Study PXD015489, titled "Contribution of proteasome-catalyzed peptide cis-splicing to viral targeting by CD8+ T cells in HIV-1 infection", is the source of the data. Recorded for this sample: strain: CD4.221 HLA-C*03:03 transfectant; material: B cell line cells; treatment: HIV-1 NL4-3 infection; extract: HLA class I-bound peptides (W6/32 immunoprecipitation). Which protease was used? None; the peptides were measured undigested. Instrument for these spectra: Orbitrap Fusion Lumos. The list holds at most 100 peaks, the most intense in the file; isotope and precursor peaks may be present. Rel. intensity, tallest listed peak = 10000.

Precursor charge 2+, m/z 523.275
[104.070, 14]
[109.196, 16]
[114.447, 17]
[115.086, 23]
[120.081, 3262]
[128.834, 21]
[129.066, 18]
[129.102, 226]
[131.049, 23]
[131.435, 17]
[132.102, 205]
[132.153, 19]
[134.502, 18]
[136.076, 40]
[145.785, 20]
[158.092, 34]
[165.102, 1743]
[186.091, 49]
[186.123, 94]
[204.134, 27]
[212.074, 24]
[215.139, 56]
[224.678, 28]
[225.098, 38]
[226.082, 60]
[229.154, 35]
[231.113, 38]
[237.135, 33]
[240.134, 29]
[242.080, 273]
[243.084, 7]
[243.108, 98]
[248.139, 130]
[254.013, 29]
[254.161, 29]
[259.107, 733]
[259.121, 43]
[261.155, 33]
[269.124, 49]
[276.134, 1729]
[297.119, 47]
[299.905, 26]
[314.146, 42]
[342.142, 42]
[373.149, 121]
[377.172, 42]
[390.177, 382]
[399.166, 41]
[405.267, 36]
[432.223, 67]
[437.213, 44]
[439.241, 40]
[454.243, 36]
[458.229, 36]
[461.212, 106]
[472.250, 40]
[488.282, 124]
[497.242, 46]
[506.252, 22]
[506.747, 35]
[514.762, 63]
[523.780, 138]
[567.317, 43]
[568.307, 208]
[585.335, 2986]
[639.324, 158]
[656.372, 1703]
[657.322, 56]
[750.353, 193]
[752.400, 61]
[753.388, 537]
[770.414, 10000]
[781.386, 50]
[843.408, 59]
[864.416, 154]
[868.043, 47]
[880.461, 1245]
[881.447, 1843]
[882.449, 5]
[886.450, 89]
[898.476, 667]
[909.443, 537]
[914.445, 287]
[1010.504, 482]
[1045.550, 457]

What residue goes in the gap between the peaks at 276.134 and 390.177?
Difference 114.043, in line with asparagine (N) (residue mass 114.043).

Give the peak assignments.
* 132.10 = y1
* 488.28 = y4
* 585.34 = y5
* 656.37 = y6
* 770.41 = y7
* 898.48 = y8
* 276.13 = b2
* 390.18 = b3
* 461.21 = b4
* 843.41 = b7
* 914.45 = b8
* 568.31 = y5-NH3
* 752.40 = y7-H2O
* 753.39 = y7-NH3
* 880.46 = y8-H2O
* 881.45 = y8-NH3
* 259.11 = b2-NH3
* 373.15 = b3-NH3
* 248.14 = a2
* 886.45 = a8
* 514.76 = prec-NH3^2
* 243.11 = int QN
* 254.16 = int PR
* 314.15 = int QNA
* 439.24 = int NAPR
* 454.24 = int APRE
* 120.08 = immonium F
* 882.45 = y8-NH3 M+1

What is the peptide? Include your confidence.
FQNAPREAL, 99%

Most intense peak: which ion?
That peak, m/z 770.414, is y7: the last 7 residues (NAPREAL), charge 1+.

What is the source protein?
Copine-1 (CPNE1, Q99829), residues 489 to 497.

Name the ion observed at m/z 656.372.
At m/z 656.372: y6, corresponding to the last 6 residues (APREAL), charge 1+.